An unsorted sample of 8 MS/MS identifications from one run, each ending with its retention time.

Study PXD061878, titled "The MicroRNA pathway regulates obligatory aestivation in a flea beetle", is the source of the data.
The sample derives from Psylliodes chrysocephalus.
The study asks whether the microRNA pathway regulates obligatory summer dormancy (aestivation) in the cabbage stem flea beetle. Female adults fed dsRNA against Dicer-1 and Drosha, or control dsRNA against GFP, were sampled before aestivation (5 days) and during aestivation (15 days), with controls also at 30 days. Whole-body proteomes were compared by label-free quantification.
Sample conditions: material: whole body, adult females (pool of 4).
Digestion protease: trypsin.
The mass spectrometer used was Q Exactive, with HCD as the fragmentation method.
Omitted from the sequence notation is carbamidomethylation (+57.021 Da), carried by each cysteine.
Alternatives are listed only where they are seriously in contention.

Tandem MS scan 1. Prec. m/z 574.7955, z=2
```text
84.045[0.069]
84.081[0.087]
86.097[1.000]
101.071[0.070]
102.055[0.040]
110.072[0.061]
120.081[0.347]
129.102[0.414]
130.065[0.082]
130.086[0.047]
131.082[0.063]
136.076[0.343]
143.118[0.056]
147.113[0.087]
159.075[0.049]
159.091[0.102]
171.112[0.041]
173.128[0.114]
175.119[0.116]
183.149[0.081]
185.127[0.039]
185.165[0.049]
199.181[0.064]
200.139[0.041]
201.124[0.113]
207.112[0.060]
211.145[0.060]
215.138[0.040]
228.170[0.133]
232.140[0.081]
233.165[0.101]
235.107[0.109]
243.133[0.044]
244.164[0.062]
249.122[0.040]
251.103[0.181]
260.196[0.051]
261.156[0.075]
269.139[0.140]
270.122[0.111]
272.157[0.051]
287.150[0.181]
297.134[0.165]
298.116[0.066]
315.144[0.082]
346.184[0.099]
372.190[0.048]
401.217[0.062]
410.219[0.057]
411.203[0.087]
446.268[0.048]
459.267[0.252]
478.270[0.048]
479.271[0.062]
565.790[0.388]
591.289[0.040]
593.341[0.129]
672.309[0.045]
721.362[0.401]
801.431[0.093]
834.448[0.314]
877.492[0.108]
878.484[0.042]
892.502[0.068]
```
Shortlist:
* QWLFDINGR (very high, 99%)
What each peak is:
```text
84.045[0.069] = imm Q-NH3
84.081[0.087] = ?
86.097[1.000] = imm L/I
101.071[0.070] = a1
102.055[0.040] = ?
110.072[0.061] = ?
120.081[0.347] = imm F
129.102[0.414] = ?
130.065[0.082] = ?
130.086[0.047] = ?
131.082[0.063] = ?
136.076[0.343] = ?
143.118[0.056] = ?
147.113[0.087] = ?
159.075[0.049] = ?
159.091[0.102] = imm W
171.112[0.041] = ?
173.128[0.114] = ?
175.119[0.116] = y1
183.149[0.081] = ?
185.127[0.039] = ?
185.165[0.049] = ?
199.181[0.064] = ?
200.139[0.041] = ?
201.124[0.113] = ?
207.112[0.060] = ?
211.145[0.060] = ?
215.138[0.040] = ?
228.170[0.133] = ?
232.140[0.081] = y2
233.165[0.101] = ?
235.107[0.109] = ?
243.133[0.044] = ?
244.164[0.062] = ?
249.122[0.040] = ?
251.103[0.181] = ?
260.196[0.051] = ?
261.156[0.075] = ?
269.139[0.140] = ?
270.122[0.111] = ?
272.157[0.051] = ?
287.150[0.181] = a2
297.134[0.165] = b2-H2O
298.116[0.066] = b2-NH3
315.144[0.082] = b2
346.184[0.099] = y3
372.190[0.048] = ?
401.217[0.062] = ?
410.219[0.057] = b3-H2O
411.203[0.087] = b3-NH3
446.268[0.048] = ?
459.267[0.252] = y4
478.270[0.048] = ?
479.271[0.062] = ?
565.790[0.388] = p-H2O 2+
591.289[0.040] = ?
593.341[0.129] = ?
672.309[0.045] = b5-H2O
721.362[0.401] = y6
801.431[0.093] = ?
834.448[0.314] = y7
877.492[0.108] = ?
878.484[0.042] = ?
892.502[0.068] = ?
```
RT (min): 59.0

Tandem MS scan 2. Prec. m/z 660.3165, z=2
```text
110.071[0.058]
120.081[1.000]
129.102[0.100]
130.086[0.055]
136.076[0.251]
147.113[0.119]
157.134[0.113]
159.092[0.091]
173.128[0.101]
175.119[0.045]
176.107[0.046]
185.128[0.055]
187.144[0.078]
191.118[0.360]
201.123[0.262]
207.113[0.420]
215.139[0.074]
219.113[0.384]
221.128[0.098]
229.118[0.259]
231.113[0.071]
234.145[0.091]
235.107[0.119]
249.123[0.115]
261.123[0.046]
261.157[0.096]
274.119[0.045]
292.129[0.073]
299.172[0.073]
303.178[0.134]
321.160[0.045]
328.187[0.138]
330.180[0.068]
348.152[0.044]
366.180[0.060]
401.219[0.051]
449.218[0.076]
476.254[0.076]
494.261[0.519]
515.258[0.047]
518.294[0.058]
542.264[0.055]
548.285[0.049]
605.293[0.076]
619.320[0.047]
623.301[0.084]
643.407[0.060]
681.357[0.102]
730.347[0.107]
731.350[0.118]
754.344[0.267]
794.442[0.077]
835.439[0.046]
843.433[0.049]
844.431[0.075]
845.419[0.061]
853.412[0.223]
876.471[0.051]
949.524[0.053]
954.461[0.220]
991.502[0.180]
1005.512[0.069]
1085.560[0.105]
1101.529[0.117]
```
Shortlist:
* FAFTVMEPYSK (high, 90%)
What each peak is:
```text
110.071[0.058] = ?
120.081[1.000] = imm F
129.102[0.100] = y1-H2O
130.086[0.055] = y1-NH3
136.076[0.251] = imm Y
147.113[0.119] = y1
157.134[0.113] = ?
159.092[0.091] = ?
173.128[0.101] = int. TV-CO
175.119[0.045] = ?
176.107[0.046] = ?
185.128[0.055] = ?
187.144[0.078] = ?
191.118[0.360] = a2
201.123[0.262] = int. TV
207.113[0.420] = ?
215.139[0.074] = ?
219.113[0.384] = b2
221.128[0.098] = int. FT-CO
229.118[0.259] = ?
231.113[0.071] = int. FT-H2O
234.145[0.091] = y2
235.107[0.119] = ?
249.123[0.115] = int. FT
261.123[0.046] = int. PY
261.157[0.096] = ?
274.119[0.045] = ?
292.129[0.073] = ?
299.172[0.073] = ?
303.178[0.134] = ?
321.160[0.045] = ?
328.187[0.138] = ?
330.180[0.068] = ?
348.152[0.044] = ?
366.180[0.060] = b3
401.219[0.051] = ?
449.218[0.076] = b4-H2O
476.254[0.076] = y4-H2O
494.261[0.519] = y4
515.258[0.047] = ?
518.294[0.058] = ?
542.264[0.055] = y9-H2O 2+
548.285[0.049] = b5-H2O
605.293[0.076] = y5-H2O
619.320[0.047] = ?
623.301[0.084] = y5
643.407[0.060] = ?
681.357[0.102] = ?
730.347[0.107] = ?
731.350[0.118] = ?
754.344[0.267] = y6
794.442[0.077] = ?
835.439[0.046] = ?
843.433[0.049] = ?
844.431[0.075] = ?
845.419[0.061] = ?
853.412[0.223] = y7
876.471[0.051] = ?
949.524[0.053] = ?
954.461[0.220] = y8
991.502[0.180] = ?
1005.512[0.069] = ?
1085.560[0.105] = ?
1101.529[0.117] = y9
```
Apparently also in the isolation window: DLVFITNPDQR, 2+, precursor 659.35. Ions: y1 175.119, b2 229.118, y2 303.178, b3 328.187, y4 515.258, y6 730.347, y7 843.433
RT (min): 54.3

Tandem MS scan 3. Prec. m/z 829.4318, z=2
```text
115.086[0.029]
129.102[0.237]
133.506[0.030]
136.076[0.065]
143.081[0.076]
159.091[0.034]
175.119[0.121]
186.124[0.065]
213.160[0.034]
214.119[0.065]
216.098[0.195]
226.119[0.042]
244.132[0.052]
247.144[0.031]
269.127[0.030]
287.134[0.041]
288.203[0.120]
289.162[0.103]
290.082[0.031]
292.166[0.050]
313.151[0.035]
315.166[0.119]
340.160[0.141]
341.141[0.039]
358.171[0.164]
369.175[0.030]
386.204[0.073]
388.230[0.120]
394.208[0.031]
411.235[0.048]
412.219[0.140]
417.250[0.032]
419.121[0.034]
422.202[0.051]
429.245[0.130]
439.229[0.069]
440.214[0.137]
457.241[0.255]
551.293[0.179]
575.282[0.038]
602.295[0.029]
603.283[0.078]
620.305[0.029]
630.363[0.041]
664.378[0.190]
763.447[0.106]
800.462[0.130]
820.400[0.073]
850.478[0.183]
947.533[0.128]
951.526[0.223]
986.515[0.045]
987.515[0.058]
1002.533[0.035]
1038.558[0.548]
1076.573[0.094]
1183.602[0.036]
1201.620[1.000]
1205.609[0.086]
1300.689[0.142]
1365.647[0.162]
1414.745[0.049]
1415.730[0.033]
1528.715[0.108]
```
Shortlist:
* AATNVYSTSVLYVNR (very high, 99%)
What each peak is:
```text
115.086[0.029] = a2
129.102[0.237] = ?
133.506[0.030] = ?
136.076[0.065] = imm Y
143.081[0.076] = b2
159.091[0.034] = ?
175.119[0.121] = y1
186.124[0.065] = int. NV-CO
213.160[0.034] = int. VL
214.119[0.065] = int. NV
216.098[0.195] = int. TN
226.119[0.042] = b3-H2O
244.132[0.052] = b3
247.144[0.031] = ?
269.127[0.030] = ?
287.134[0.041] = int. ATN
288.203[0.120] = ?
289.162[0.103] = y2
290.082[0.031] = ?
292.166[0.050] = ?
313.151[0.035] = ?
315.166[0.119] = int. TNV
340.160[0.141] = b4-H2O
341.141[0.039] = ?
358.171[0.164] = b4
369.175[0.030] = ?
386.204[0.073] = int. ATNV
388.230[0.120] = y3
394.208[0.031] = ?
411.235[0.048] = ?
412.219[0.140] = ?
417.250[0.032] = ?
419.121[0.034] = ?
422.202[0.051] = ?
429.245[0.130] = a5
439.229[0.069] = b5-H2O
440.214[0.137] = b5-NH3
457.241[0.255] = b5
551.293[0.179] = y4
575.282[0.038] = ?
602.295[0.029] = b6-H2O
603.283[0.078] = b6-NH3
620.305[0.029] = b6
630.363[0.041] = ?
664.378[0.190] = y5
763.447[0.106] = y6
800.462[0.130] = ?
820.400[0.073] = ?
850.478[0.183] = y7
947.533[0.128] = ?
951.526[0.223] = y8
986.515[0.045] = ?
987.515[0.058] = ?
1002.533[0.035] = ?
1038.558[0.548] = y9
1076.573[0.094] = ?
1183.602[0.036] = y10-H2O
1201.620[1.000] = y10
1205.609[0.086] = ?
1300.689[0.142] = y11
1365.647[0.162] = ?
1414.745[0.049] = ?
1415.730[0.033] = ?
1528.715[0.108] = ?
```
RT (min): 41.0

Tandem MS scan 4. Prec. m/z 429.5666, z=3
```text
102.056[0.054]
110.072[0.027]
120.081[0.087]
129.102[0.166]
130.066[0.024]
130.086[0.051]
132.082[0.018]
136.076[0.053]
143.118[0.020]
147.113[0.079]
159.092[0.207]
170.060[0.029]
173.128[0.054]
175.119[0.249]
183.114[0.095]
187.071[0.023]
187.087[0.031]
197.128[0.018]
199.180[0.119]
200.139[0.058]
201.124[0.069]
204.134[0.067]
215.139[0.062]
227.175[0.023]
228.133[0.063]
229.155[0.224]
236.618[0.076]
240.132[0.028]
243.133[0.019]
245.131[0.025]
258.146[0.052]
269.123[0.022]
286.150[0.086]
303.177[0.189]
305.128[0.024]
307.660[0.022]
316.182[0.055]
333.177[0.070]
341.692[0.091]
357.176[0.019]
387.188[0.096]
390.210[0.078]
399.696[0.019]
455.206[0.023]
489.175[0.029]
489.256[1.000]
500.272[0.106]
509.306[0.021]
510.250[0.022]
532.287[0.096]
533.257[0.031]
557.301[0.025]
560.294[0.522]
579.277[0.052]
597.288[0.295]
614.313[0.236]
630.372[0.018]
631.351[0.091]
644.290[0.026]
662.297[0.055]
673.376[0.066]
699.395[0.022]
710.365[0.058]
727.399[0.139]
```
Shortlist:
* KEELNIAWQR (very high, 99%)
What each peak is:
```text
102.056[0.054] = imm E
110.072[0.027] = ?
120.081[0.087] = ?
129.102[0.166] = ?
130.066[0.024] = ?
130.086[0.051] = ?
132.082[0.018] = ?
136.076[0.053] = ?
143.118[0.020] = ?
147.113[0.079] = ?
159.092[0.207] = imm W
170.060[0.029] = ?
173.128[0.054] = ?
175.119[0.249] = y1
183.114[0.095] = ?
187.071[0.023] = ?
187.087[0.031] = ?
197.128[0.018] = ?
199.180[0.119] = ?
200.139[0.058] = int. LN-CO
201.124[0.069] = ?
204.134[0.067] = ?
215.139[0.062] = int. EL-CO
227.175[0.023] = ?
228.133[0.063] = int. LN
229.155[0.224] = ?
236.618[0.076] = y3-NH3 2+
240.132[0.028] = b2-H2O
243.133[0.019] = int. EL
245.131[0.025] = y3 2+
258.146[0.052] = b2
269.123[0.022] = ?
286.150[0.086] = y2-NH3
303.177[0.189] = y2
305.128[0.024] = ?
307.660[0.022] = b5 2+
316.182[0.055] = ?
333.177[0.070] = ?
341.692[0.091] = ?
357.176[0.019] = int. ELN
387.188[0.096] = b3
390.210[0.078] = ?
399.696[0.019] = ?
455.206[0.023] = ?
489.175[0.029] = ?
489.256[1.000] = y3
500.272[0.106] = b4
509.306[0.021] = ?
510.250[0.022] = ?
532.287[0.096] = ?
533.257[0.031] = ?
557.301[0.025] = ?
560.294[0.522] = y4
579.277[0.052] = ?
597.288[0.295] = b5-NH3
614.313[0.236] = b5
630.372[0.018] = ?
631.351[0.091] = ?
644.290[0.026] = ?
662.297[0.055] = ?
673.376[0.066] = y5
699.395[0.022] = ?
710.365[0.058] = b6-NH3
727.399[0.139] = b6
```
RT (min): 28.1

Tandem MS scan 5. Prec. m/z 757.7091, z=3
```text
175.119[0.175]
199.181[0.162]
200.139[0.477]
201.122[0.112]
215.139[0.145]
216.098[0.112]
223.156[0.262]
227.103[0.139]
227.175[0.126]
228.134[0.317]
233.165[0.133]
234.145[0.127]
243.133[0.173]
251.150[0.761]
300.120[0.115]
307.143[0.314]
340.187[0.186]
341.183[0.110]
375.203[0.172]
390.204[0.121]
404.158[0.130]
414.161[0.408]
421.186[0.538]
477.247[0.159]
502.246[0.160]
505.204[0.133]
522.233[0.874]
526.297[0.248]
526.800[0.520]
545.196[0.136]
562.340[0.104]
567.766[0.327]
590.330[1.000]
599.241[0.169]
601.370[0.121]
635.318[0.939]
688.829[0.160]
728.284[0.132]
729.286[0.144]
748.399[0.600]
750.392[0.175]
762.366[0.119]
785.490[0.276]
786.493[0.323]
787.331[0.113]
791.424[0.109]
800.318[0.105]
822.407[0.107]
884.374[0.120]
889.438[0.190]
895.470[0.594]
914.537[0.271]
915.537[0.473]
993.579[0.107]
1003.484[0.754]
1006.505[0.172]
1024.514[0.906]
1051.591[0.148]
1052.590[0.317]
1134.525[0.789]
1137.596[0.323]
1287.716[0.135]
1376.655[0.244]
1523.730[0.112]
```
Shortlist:
* HLPEIPSDNMIEFILTNCK (very high, 99%)
What each peak is:
```text
175.119[0.175] = ?
199.181[0.162] = int. IL-CO
200.139[0.477] = ?
201.122[0.112] = ?
215.139[0.145] = int. LT
216.098[0.112] = int. TN
223.156[0.262] = a2
227.103[0.139] = int. PE
227.175[0.126] = int. IL
228.134[0.317] = ?
233.165[0.133] = ?
234.145[0.127] = ?
243.133[0.173] = int. EI
251.150[0.761] = b2
300.120[0.115] = int. PSD
307.143[0.314] = y2
340.187[0.186] = int. LPE
341.183[0.110] = ?
375.203[0.172] = ?
390.204[0.121] = int. IEF
404.158[0.130] = y3-NH3
414.161[0.408] = int. PSDN
421.186[0.538] = y3
477.247[0.159] = b4
502.246[0.160] = b9 2+
505.204[0.133] = y4-NH3
522.233[0.874] = y4
526.297[0.248] = ?
526.800[0.520] = ?
545.196[0.136] = ?
562.340[0.104] = ?
567.766[0.327] = b10 2+
590.330[1.000] = b5
599.241[0.169] = ?
601.370[0.121] = ?
635.318[0.939] = y5
688.829[0.160] = b12 2+
728.284[0.132] = ?
729.286[0.144] = ?
748.399[0.600] = y6
750.392[0.175] = ?
762.366[0.119] = b13 2+
785.490[0.276] = ?
786.493[0.323] = ?
787.331[0.113] = ?
791.424[0.109] = ?
800.318[0.105] = ?
822.407[0.107] = ?
884.374[0.120] = ?
889.438[0.190] = b8
895.470[0.594] = y7
914.537[0.271] = ?
915.537[0.473] = ?
993.579[0.107] = ?
1003.484[0.754] = b9
1006.505[0.172] = y8-H2O
1024.514[0.906] = y8
1051.591[0.148] = ?
1052.590[0.317] = ?
1134.525[0.789] = b10
1137.596[0.323] = y9
1287.716[0.135] = ?
1376.655[0.244] = b12
1523.730[0.112] = b13
```
RT (min): 75.8

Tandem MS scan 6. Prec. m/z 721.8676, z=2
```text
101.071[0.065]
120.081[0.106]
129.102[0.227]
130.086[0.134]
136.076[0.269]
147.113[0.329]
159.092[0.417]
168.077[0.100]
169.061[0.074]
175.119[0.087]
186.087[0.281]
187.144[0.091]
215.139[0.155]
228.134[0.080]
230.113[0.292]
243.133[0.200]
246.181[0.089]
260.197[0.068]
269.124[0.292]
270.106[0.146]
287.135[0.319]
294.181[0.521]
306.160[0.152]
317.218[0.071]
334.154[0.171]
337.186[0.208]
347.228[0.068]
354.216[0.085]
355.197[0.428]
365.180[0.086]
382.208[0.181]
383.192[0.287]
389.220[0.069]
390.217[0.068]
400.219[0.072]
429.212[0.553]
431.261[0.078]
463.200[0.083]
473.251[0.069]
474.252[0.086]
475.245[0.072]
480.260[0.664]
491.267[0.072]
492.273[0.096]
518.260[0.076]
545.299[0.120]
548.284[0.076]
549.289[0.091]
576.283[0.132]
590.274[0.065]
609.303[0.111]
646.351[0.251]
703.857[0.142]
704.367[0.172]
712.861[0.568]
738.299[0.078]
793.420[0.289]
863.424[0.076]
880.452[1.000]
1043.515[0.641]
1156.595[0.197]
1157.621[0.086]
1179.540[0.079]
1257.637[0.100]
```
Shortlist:
* QGTLYSFTNNAVK (very high, 99%)
What each peak is:
```text
101.071[0.065] = a1
120.081[0.106] = imm F
129.102[0.227] = y1-H2O
130.086[0.134] = y1-NH3
136.076[0.269] = imm Y
147.113[0.329] = y1
159.092[0.417] = ?
168.077[0.100] = b2-H2O
169.061[0.074] = b2-NH3
175.119[0.087] = ?
186.087[0.281] = b2
187.144[0.091] = int. TL-CO
215.139[0.155] = int. TL
228.134[0.080] = ?
230.113[0.292] = ?
243.133[0.200] = ?
246.181[0.089] = y2
260.197[0.068] = ?
269.124[0.292] = b3-H2O
270.106[0.146] = b3-NH3
287.135[0.319] = b3
294.181[0.521] = ?
306.160[0.152] = ?
317.218[0.071] = y3
334.154[0.171] = ?
337.186[0.208] = ?
347.228[0.068] = ?
354.216[0.085] = ?
355.197[0.428] = ?
365.180[0.086] = ?
382.208[0.181] = b4-H2O
383.192[0.287] = b4-NH3
389.220[0.069] = ?
390.217[0.068] = ?
400.219[0.072] = b4
429.212[0.553] = ?
431.261[0.078] = y4
463.200[0.083] = ?
473.251[0.069] = ?
474.252[0.086] = ?
475.245[0.072] = ?
480.260[0.664] = ?
491.267[0.072] = ?
492.273[0.096] = ?
518.260[0.076] = ?
545.299[0.120] = y5
548.284[0.076] = ?
549.289[0.091] = ?
576.283[0.132] = ?
590.274[0.065] = ?
609.303[0.111] = ?
646.351[0.251] = y6
703.857[0.142] = ?
704.367[0.172] = ?
712.861[0.568] = p-H2O 2+
738.299[0.078] = ?
793.420[0.289] = y7
863.424[0.076] = y8-NH3
880.452[1.000] = y8
1043.515[0.641] = y9
1156.595[0.197] = y10
1157.621[0.086] = ?
1179.540[0.079] = b11-H2O
1257.637[0.100] = y11
```
RT (min): 35.0

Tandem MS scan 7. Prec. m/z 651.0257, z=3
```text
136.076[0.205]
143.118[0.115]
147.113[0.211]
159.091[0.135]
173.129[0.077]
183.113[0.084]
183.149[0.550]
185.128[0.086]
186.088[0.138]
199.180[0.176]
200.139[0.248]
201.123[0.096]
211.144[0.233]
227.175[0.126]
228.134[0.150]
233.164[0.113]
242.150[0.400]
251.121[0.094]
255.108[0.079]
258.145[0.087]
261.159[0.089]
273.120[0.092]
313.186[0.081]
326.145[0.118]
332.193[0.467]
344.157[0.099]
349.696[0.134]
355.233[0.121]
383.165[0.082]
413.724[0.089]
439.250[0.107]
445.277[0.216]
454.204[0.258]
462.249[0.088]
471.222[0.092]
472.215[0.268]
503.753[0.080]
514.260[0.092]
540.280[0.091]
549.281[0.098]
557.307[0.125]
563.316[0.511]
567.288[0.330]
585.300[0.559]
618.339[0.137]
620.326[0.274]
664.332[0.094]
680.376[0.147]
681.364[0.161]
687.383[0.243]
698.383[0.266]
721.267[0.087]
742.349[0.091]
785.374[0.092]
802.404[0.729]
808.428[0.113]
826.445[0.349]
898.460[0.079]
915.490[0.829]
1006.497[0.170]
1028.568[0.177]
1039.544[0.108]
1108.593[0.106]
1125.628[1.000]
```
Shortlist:
* AGGSAGALLQPLLDNQIGQK (very high, 99%)
What each peak is:
```text
136.076[0.205] = ?
143.118[0.115] = ?
147.113[0.211] = y1
159.091[0.135] = ?
173.129[0.077] = ?
183.113[0.084] = ?
183.149[0.550] = int. PL-CO
185.128[0.086] = int. AL
186.088[0.138] = b3
199.180[0.176] = int. LL-CO
200.139[0.248] = ?
201.123[0.096] = ?
211.144[0.233] = int. PL
227.175[0.126] = int. LL
228.134[0.150] = ?
233.164[0.113] = ?
242.150[0.400] = int. LQ
251.121[0.094] = ?
255.108[0.079] = b4-H2O
258.145[0.087] = y2-NH3
261.159[0.089] = ?
273.120[0.092] = b4
313.186[0.081] = int. AGAL
326.145[0.118] = b5-H2O
332.193[0.467] = y3
344.157[0.099] = b5
349.696[0.134] = ?
355.233[0.121] = int. LLQ
383.165[0.082] = b6-H2O
413.724[0.089] = ?
439.250[0.107] = ?
445.277[0.216] = y4
454.204[0.258] = b7-H2O
462.249[0.088] = ?
471.222[0.092] = int. LDNQ
472.215[0.268] = b7
503.753[0.080] = ?
514.260[0.092] = ?
540.280[0.091] = ?
549.281[0.098] = ?
557.307[0.125] = a8
563.316[0.511] = y10 2+
567.288[0.330] = b8-H2O
585.300[0.559] = b8
618.339[0.137] = y11-H2O 2+
620.326[0.274] = ?
664.332[0.094] = ?
680.376[0.147] = b9-H2O
681.364[0.161] = ?
687.383[0.243] = y6
698.383[0.266] = b9
721.267[0.087] = ?
742.349[0.091] = ?
785.374[0.092] = y7-NH3
802.404[0.729] = y7
808.428[0.113] = b10-H2O
826.445[0.349] = b10
898.460[0.079] = y8-NH3
915.490[0.829] = y8
1006.497[0.170] = ?
1028.568[0.177] = y9
1039.544[0.108] = ?
1108.593[0.106] = y10-NH3
1125.628[1.000] = y10
```
RT (min): 63.5

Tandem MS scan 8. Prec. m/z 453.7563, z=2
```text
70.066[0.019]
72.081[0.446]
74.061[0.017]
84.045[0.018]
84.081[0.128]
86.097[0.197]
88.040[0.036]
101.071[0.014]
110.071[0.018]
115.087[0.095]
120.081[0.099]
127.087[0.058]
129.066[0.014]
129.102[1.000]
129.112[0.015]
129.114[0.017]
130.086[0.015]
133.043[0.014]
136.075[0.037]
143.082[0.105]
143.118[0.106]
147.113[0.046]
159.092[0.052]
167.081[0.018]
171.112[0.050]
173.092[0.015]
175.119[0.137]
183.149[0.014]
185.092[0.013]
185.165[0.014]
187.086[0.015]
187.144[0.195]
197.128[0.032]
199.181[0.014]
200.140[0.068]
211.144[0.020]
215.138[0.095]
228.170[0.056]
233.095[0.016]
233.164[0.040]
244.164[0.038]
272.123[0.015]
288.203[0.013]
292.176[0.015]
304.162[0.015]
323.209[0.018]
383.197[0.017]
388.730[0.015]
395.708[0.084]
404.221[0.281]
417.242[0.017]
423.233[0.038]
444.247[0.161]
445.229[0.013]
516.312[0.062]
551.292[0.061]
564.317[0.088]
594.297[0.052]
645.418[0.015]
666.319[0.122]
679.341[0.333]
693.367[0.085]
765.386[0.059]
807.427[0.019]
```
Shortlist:
* VKDFLER (very high, 99%)
What each peak is:
```text
70.066[0.019] = ?
72.081[0.446] = imm V
74.061[0.017] = ?
84.045[0.018] = imm E-H2O
84.081[0.128] = imm K-NH3
86.097[0.197] = imm L/I
88.040[0.036] = imm D
101.071[0.014] = ?
110.071[0.018] = ?
115.087[0.095] = ?
120.081[0.099] = imm F
127.087[0.058] = ?
129.066[0.014] = ?
129.102[1.000] = ?
129.112[0.015] = ?
129.114[0.017] = imm R
130.086[0.015] = ?
133.043[0.014] = ?
136.075[0.037] = ?
143.082[0.105] = ?
143.118[0.106] = ?
147.113[0.046] = ?
159.092[0.052] = ?
167.081[0.018] = ?
171.112[0.050] = ?
173.092[0.015] = ?
175.119[0.137] = y1
183.149[0.014] = ?
185.092[0.013] = ?
185.165[0.014] = ?
187.086[0.015] = ?
187.144[0.195] = ?
197.128[0.032] = ?
199.181[0.014] = ?
200.140[0.068] = ?
211.144[0.020] = b2-NH3
215.138[0.095] = ?
228.170[0.056] = b2
233.095[0.016] = ?
233.164[0.040] = ?
244.164[0.038] = ?
272.123[0.015] = ?
288.203[0.013] = ?
292.176[0.015] = ?
304.162[0.015] = y2
323.209[0.018] = ?
383.197[0.017] = ?
388.730[0.015] = ?
395.708[0.084] = y6-NH3 2+
404.221[0.281] = y6 2+
417.242[0.017] = y3
423.233[0.038] = ?
444.247[0.161] = ?
445.229[0.013] = ?
516.312[0.062] = ?
551.292[0.061] = ?
564.317[0.088] = y4
594.297[0.052] = ?
645.418[0.015] = ?
666.319[0.122] = ?
679.341[0.333] = y5
693.367[0.085] = ?
765.386[0.059] = ?
807.427[0.019] = y6
```
Apparently also in the isolation window: AAVDQFTR, 2+, precursor 454.24. Ions: b2 143.082, y3 423.233, y4 551.292, y5 666.319, y6 765.386
RT (min): 19.9